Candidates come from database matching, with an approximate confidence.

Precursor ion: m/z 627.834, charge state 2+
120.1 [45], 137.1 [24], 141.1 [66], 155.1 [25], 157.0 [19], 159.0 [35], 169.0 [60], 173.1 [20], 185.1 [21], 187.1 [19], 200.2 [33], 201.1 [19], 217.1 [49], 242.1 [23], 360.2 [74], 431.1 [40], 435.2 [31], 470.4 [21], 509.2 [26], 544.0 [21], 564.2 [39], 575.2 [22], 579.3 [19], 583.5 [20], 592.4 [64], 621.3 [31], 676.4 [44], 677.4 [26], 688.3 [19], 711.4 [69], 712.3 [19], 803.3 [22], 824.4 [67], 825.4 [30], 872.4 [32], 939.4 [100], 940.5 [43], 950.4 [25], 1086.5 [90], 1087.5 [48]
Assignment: APFDLFENR(+10)K(+8)
Confidence in the match: very high, 99%
Alternatives: none
Calculated mass: 1253.6523 Da | Matched intensity: 63% | Cleavages seen: 8 of 9 | Protein's organism: Homo sapiens | Observed mass: 1253.653 Da
Fragment matches: y1 at 155.1; y3 at 435.2; y4 at 564.2; y5 at 711.4; y6 at 824.4; y7 at 939.4; y7(2+) at 470.4; y8 at 1086.5; y9(2+) at 592.4; b2 at 169.0; b4 at 431.1; y1-H2O at 137.1; y9-H2O(2+) at 583.5; b7-NH3 at 803.3; a2 at 141.1; y8(2+) or b5 at 544.0; Imm-F at 120.1; y5 iso1 at 712.3; y6 iso1 at 825.4; y7 iso1 at 940.5; y8 iso1 at 1087.5

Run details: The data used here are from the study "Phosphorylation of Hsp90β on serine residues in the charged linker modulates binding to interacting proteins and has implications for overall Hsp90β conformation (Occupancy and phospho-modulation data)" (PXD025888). The sample analysed here came from Homo sapiens. For these measurements the instrument was Orbitrap Fusion. Fragment tolerance: 0.5 m/z.